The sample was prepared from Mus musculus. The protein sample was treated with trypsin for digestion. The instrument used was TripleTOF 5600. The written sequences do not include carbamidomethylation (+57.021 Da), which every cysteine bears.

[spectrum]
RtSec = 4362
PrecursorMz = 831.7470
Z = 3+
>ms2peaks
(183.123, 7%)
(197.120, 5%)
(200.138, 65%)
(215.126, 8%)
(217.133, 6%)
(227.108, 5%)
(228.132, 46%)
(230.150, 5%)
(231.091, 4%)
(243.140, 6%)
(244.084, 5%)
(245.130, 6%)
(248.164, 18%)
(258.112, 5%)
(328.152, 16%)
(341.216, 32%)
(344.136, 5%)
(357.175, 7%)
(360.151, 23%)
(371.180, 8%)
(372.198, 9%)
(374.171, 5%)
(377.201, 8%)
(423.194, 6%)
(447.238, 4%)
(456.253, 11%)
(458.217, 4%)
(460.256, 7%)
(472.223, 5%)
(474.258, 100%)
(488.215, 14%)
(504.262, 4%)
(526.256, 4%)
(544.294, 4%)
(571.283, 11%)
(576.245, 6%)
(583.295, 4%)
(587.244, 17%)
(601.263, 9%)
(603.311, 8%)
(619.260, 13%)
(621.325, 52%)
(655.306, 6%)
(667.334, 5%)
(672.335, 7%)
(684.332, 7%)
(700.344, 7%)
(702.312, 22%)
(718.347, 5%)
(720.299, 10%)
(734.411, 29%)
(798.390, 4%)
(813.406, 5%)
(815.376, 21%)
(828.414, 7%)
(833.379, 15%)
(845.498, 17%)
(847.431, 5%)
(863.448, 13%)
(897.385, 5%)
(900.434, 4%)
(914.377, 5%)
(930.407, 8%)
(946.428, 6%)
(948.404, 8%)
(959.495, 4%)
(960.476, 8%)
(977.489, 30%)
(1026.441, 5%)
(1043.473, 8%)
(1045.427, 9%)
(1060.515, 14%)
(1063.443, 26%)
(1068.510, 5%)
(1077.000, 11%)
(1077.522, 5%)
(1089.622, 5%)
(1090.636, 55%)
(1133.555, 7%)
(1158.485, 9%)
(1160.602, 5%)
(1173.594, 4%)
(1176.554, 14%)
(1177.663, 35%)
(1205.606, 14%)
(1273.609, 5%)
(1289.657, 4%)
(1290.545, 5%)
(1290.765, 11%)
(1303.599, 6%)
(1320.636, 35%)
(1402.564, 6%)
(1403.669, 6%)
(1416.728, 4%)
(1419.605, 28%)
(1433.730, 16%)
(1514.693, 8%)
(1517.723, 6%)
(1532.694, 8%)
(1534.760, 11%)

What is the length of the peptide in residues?
Peptide length = 21 residues.

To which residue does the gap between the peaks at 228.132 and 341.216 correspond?
Here the gap is 113.084, a match for leucine or isoleucine (L/I) with its residue mass of 113.084.

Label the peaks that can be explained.
ion	m/z
y2 +TK	248.164
y3 +E	377.201
y4 +P	474.258
y5 +F	621.325
y6 +I	734.411
y7 +E	863.448
y8 +N	977.489
y10 +DL	1205.606
y10(2+)	603.311
y11 +D	1320.636
y12 +I	1433.730
y13 +T	1534.760
y18(2+)	1077.000
y18(3+)	718.347
y19(2+) +I	1133.555
b2 +NI	228.132
b3 +I	341.216
b7	828.414
b9 +MT	1060.515
b10 +I	1173.594
b12 +DD	1403.669
y2-18	230.150
y4-18	456.253
y8-18	959.495
y8-17	960.476
y11-17	1303.599
y13-17	1517.723
y16-17(2+)	946.428
y18-17(2+)	1068.510
b9-17	1043.473
a2	200.138
int(PF-28)	217.133
int(PF)	245.130
int(PET)	328.152
int(LNE)	357.175
int(FPE)	374.171
int(PFDQ)	488.215
int(PFDQM)	619.260
int(PFDQMT)	720.299

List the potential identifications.
NIIPFDQMTIDDLNEIFPETK (prob. 99%)